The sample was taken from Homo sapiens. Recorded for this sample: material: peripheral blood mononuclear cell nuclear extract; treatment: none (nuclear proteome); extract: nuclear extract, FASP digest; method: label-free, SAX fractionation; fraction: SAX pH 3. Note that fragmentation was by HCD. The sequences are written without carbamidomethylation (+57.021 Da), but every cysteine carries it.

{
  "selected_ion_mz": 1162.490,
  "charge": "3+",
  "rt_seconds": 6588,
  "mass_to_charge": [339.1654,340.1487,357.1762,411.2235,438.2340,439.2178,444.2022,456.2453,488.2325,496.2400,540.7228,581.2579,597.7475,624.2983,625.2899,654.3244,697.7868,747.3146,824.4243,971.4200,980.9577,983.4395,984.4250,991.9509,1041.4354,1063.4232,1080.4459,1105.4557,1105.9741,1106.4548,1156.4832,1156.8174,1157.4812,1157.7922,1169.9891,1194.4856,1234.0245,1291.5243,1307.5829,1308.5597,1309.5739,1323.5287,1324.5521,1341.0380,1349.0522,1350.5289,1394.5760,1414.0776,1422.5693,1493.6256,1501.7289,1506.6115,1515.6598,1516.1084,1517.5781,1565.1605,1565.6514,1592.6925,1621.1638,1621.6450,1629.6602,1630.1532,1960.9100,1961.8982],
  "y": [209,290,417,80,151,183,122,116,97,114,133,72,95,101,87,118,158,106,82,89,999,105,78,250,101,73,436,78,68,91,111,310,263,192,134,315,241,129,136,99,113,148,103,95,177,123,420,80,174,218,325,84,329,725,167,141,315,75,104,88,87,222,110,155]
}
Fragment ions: y3 +HCK at 444.2022; y4 +H at 581.2579; y8 at 1080.4459; y8++ at 540.7228; y9 +N at 1194.4856; y9++ at 597.7475; y10 +E at 1323.5287; y11 +A at 1394.5760; y11++ at 697.7868; y12 +V at 1493.6256; y12++ at 747.3146; y13 +V at 1592.6925; y18++ at 1105.4557; y19++ +E at 1169.9891; y21++ +GA at 1234.0245; y22++ +D at 1291.5243; y23++ +D at 1349.0522; y24++ +F at 1422.5693; y27++ +VGE at 1565.1605; y28++ +E at 1629.6602; b3 +QVE at 357.1762; b4 +V at 456.2453; b14 at 1506.6115; y8-NH3 at 1063.4232; y24-NH3++ at 1414.0776; y28-NH3++ at 1621.1638; b3-H2O at 339.1654; b3-NH3 at 340.1487; b4-H2O at 438.2340; b4-NH3 at 439.2178; b5-NH3 at 496.2400; b6-H2O at 624.2983; b6-NH3 at 625.2899; p-H2O+++ at 1156.4832; p-NH3+++ at 1156.8174; y27++ iso1 at 1565.6514; y28++ iso1 at 1630.1532
Call: QVEVGEFDDGAEETEEEVVAENPCQNHHCK
Certainty: 99%
Chemical formula: C142H213N41O58S2
Bond coverage: 18 of 29
Order not shown by the fragments: Q1-V2, G5-E6, G10-A11, E13-T14, P23-N26, H28-K30